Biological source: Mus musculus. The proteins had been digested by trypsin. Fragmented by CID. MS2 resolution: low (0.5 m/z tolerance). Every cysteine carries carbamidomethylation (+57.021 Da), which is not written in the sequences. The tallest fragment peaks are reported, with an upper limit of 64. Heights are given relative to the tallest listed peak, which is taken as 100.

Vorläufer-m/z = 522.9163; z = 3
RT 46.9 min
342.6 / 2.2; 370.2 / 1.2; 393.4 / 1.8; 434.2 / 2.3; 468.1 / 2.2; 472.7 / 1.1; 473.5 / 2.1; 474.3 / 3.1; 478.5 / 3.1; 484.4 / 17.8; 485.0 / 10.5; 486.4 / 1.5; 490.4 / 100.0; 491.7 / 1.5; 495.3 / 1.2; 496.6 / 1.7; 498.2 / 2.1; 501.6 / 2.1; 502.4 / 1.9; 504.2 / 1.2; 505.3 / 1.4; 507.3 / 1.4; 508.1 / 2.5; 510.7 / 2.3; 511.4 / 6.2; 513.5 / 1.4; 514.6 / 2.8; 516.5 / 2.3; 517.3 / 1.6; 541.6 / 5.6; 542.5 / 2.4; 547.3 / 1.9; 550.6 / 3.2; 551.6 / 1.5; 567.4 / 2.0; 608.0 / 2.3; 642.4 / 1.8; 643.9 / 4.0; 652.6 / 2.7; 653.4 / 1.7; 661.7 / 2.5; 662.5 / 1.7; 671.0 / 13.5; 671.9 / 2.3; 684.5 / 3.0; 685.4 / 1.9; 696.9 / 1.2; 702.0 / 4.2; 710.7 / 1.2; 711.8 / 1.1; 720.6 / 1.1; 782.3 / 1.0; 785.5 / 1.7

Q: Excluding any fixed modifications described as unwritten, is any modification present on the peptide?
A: Yes. Modification entry: phosphorylation on S3.

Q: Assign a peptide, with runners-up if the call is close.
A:
* KGS[Phospho]DQWTHISTVK (confidence 98%)

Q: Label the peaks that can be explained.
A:
y4 434.2
b4 468.1
precursor-H3PO4³⁺ 490.4
b5-H3PO4 498.2
b8²⁺ 510.7
y10²⁺ 608.0
y12-H3PO4²⁺ 671.0

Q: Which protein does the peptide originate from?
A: Titin (Ttn, A2ASS6), residues 22795 to 22807.

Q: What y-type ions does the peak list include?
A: y4 and y10.

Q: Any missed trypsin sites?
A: Cleavage did not occur after K1; the total is 1.